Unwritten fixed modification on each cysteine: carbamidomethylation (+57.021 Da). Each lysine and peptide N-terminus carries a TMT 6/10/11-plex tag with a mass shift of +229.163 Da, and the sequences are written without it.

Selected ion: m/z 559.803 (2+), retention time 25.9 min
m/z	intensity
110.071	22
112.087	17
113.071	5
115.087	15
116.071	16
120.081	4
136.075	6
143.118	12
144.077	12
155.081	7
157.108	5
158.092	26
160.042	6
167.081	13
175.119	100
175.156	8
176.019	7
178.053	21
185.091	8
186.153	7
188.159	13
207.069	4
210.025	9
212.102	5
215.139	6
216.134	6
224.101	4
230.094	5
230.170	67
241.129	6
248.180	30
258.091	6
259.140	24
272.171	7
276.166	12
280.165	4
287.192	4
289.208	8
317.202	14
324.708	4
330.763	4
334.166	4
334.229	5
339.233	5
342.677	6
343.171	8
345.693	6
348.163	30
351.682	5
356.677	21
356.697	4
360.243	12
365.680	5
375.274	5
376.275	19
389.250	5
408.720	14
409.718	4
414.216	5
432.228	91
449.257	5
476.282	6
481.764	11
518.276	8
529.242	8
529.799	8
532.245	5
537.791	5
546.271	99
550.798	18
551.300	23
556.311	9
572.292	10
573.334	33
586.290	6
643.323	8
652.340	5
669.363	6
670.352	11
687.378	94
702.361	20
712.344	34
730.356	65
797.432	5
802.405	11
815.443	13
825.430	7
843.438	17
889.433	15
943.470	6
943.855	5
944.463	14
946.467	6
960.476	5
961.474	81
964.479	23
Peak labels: 175.119: y1+ +R | 276.166: y2+ +T | 389.250: y3+ +I | 476.282: y4+ +S | 573.334: y5+ +P | 687.378: y6+ +N | 802.405: y7+ +D | 317.202: b1+ +S | 432.228: b2+ +D | 546.271: b3+ +N | 643.323: b4+ +P | 730.356: b5+ +S | 843.438: b6+ +I | 157.108: y1-H2O+ | 158.092: y1-NH3+ | 259.140: y2-NH3+ | 556.311: y5-NH3+ | 669.363: y6-H2O+ | 670.352: y6-NH3+ | 414.216: b2-H2O+ | 529.242: b3-NH3+ | 712.344: b5-H2O+ | 825.430: b6-H2O+ | 289.208: a1+ | 518.276: a3+ | 702.361: a5+ | 815.443: a6+ | 550.798: parent-H2O++ | 167.081: int(PS-H2O) | 185.091: int(PS) | 212.102: int(NP) | 215.139: int(IT) | 112.087: imm(R-NH3) | 230.170: tag ion | 551.300: parent-H2O++ iso1
Assignment: SDNPSITR
Chance of being right: 0.99
Alternative assignments: none
PTMs: only the fixed ones
Formula: C43[13C]4H80N13[15N]O17
Theoretical neutral mass: 1117.5930 Da
Share of listed intensity explained: 59%
Bond coverage: 7 of 7
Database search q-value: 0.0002
Residues the ladder does not order: none

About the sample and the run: The protease here was trypsin.